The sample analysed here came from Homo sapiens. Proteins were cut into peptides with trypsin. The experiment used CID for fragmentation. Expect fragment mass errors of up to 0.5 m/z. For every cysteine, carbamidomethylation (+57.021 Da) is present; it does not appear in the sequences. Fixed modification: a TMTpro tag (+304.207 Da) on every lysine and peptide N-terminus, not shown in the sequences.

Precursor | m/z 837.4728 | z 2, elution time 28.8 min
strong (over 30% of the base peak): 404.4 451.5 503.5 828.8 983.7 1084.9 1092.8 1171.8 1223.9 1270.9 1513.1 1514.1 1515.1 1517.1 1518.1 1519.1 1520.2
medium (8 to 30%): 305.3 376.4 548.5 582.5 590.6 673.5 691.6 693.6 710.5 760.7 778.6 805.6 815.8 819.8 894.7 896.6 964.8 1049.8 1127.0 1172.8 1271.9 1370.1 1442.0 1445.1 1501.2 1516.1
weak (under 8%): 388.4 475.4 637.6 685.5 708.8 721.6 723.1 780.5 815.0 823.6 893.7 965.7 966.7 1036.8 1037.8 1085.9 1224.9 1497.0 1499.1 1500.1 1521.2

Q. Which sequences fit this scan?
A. VVSTSGEQMK
Confidence in the match: 99%
Also possible: nothing close

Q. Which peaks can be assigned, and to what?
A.
- y9, 1270.9
- b1, 404.4
- y8, 1171.8
- y1, 451.5
- b2, 503.5
- b9, 1223.9
- precursor-H2O++, 828.8
- b8, 1092.8
- y7, 1084.9
- y6, 983.7
- y5, 896.6
- b7, 964.8
- y2, 582.5
- a1, 376.4
- y3, 710.5
- b3, 590.6
- y9 13C, 1271.9
- b5, 778.6
- b4, 691.6
- y3-NH3, 693.6
- b4-H2O, 673.5
- y8 13C, 1172.8
- b5-H2O, 760.7
- y7 13C, 1085.9
- b9 13C, 1224.9
- a2, 475.4

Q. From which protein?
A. DNA-binding protein Ikaros (IKZF1, Q13422), residues 451 to 460.

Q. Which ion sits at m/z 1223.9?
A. The ion b9 gives the peak at m/z 1223.9; it corresponds to the first 9 residues (VVSTSGEQM), charge 1+.

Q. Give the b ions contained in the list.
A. b1, b2, b3, b4, b5, b7, b8 and b9.